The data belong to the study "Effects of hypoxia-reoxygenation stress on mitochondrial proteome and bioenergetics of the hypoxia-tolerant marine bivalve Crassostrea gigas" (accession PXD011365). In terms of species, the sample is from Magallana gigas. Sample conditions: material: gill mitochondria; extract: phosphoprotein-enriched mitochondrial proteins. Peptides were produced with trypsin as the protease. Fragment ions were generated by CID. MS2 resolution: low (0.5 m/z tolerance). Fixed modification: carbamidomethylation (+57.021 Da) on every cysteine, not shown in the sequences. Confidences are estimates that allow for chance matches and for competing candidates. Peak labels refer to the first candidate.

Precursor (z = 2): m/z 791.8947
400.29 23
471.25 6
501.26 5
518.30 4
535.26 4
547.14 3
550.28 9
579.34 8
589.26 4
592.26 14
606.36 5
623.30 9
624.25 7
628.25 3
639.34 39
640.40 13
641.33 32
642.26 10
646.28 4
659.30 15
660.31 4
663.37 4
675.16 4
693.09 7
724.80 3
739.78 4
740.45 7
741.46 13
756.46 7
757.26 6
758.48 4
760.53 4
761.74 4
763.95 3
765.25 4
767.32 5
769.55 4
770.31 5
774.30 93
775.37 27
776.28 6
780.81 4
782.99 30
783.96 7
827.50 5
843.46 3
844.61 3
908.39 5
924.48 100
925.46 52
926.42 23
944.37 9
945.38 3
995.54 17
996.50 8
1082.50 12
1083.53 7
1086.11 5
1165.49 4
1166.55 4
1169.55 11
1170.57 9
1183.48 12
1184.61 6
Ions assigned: 400.29 [y3]; 471.25 [y4]; 639.34 [y6]; 740.45 [y7]; 827.50 [y8]; 924.48 [y9]; 995.54 [y10]; 1082.50 [y11]; 1169.55 [y12]; 741.46 [y15++]; 501.26 [b5]; 659.30 [b7]; 756.46 [b8]; 843.46 [b9]; 944.37 [b10]; 1183.48 [b13]; 641.33 [b7-H2O]; 1165.49 [b13-H2O]; 1166.55 [b13-NH3]; 782.99 [prec-H2O++]; 640.40 [y6 isotope]; 660.31 [b7 isotope]; 925.46 [y9 isotope]; 945.38 [b10 isotope]; 996.50 [y10 isotope]; 1083.53 [y11 isotope]; 1170.57 [y12 isotope]; 1184.61 [b13 isotope]
ID: TPSQSSAPSTPAAPQR (confidence 99%)
Chemical formula: C65H107N21O25
Intensity explained: 59%
Bond coverage: 10 of 15
Precursor neutral mass: 1581.775 Da